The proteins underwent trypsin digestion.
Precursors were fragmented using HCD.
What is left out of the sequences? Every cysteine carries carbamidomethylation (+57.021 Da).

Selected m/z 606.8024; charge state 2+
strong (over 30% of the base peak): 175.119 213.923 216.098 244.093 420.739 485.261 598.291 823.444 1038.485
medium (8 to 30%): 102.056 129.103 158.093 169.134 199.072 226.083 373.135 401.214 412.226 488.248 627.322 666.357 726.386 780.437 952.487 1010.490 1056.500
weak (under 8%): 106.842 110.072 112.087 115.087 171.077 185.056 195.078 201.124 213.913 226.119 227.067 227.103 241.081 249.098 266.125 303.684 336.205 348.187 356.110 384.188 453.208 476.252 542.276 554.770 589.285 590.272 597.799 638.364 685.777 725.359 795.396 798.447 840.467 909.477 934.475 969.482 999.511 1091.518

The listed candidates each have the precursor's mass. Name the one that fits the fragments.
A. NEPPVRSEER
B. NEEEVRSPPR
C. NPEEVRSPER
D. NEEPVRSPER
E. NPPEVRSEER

D
The b and y ion matches total 4 for A, 7 for B, 5 for C, 10 for D and 2 for E.

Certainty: almost certain, 99%
Peak labels:
* 175.119 = y1
* 823.444 = y7-17
* 420.739 = y7^2
* 485.261 = y8^2
* 244.093 = b2
* 598.291 = prec-17^2
* 1038.485 = b9
* 216.098 = a2
* 1010.490 = a9
* 373.135 = b3
* 412.226 = y7-17^2
* 488.248 = y4
* 226.083 = b2-18
* 952.487 = y8-17
* 627.322 = y5-17
* 726.386 = y6-17
* 102.056 = E immonium
* 666.357 = internal PVRSPE
* 401.214 = y3
* 158.093 = y1-17
* 227.067 = b2-17
* 597.799 = prec-18^2
* 356.110 = b3-17
* 725.359 = b6
* 476.252 = y8-18^2
* 112.087 = R-17 immonium
* 227.103 = internal EP
* 384.188 = y3-17
* 840.467 = y7